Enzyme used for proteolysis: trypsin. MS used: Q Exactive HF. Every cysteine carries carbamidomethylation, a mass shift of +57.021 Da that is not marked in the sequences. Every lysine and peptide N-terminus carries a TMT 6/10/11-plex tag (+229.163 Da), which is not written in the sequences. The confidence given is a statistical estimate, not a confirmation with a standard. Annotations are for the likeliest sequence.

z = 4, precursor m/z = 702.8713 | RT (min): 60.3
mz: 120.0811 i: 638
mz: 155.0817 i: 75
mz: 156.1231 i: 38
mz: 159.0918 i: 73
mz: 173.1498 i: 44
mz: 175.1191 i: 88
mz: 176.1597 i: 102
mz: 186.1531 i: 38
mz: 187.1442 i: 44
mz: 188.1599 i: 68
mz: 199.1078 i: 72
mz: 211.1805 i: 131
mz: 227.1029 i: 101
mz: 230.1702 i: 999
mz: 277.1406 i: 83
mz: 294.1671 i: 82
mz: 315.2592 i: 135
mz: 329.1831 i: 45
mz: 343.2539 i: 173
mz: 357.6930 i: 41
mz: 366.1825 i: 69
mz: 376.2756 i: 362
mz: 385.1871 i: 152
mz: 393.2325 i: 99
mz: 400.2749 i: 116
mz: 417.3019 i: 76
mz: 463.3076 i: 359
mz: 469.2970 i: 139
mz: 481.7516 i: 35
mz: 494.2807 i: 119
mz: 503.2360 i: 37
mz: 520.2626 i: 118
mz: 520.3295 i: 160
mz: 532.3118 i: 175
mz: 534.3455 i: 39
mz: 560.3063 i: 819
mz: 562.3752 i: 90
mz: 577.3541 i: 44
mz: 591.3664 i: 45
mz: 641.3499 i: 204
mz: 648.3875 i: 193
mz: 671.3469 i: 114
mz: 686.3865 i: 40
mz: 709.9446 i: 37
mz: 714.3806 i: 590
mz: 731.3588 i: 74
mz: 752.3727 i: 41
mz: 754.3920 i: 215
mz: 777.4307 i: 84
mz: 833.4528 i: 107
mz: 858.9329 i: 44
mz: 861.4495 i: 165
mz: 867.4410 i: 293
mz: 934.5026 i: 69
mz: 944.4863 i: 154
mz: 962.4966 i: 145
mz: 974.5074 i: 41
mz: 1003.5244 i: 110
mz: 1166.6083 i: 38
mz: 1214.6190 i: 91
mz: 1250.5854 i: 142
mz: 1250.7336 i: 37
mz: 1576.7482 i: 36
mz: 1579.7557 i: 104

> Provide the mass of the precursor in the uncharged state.
The value is 2807.456 Da, the product of (m/z − 1.00728) and 4.

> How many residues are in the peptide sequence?
Peptide length = 22 residues.

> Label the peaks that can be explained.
{"120.0811": "F immonium", "155.0817": "internal PG", "199.1078": "internal PE-CO", "227.1029": "internal PE", "230.1702": "cleaved tag", "294.1671": "internal HR", "315.2592": "a1", "343.2539": "b1", "376.2756": "y1", "400.2749": "b2", "463.3076": "y2", "520.2626": "internal PEHR", "532.3118": "a3", "534.3455": "y3", "560.3063": "b3", "591.3664": "y4", "648.3875": "y5", "686.3865": "a5", "714.3806": "b5", "731.3588": "internal PEHRPN", "754.3920": "y12(2+)", "777.4307": "y6", "833.4528": "a6", "858.9329": "y14-NH3(2+)", "861.4495": "b6", "867.4410": "y14(2+)", "934.5026": "a7", "944.4863": "b7-H2O", "962.4966": "b7", "974.5074": "y16(2+)", "1003.5244": "y8", "1214.6190": "y10"}

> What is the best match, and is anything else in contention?
#1 LGCPGFTLPEHRPNPEEGGASK [0.99]

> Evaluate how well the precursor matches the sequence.
+4.6 ppm, based on a calculated m/z of 702.8680.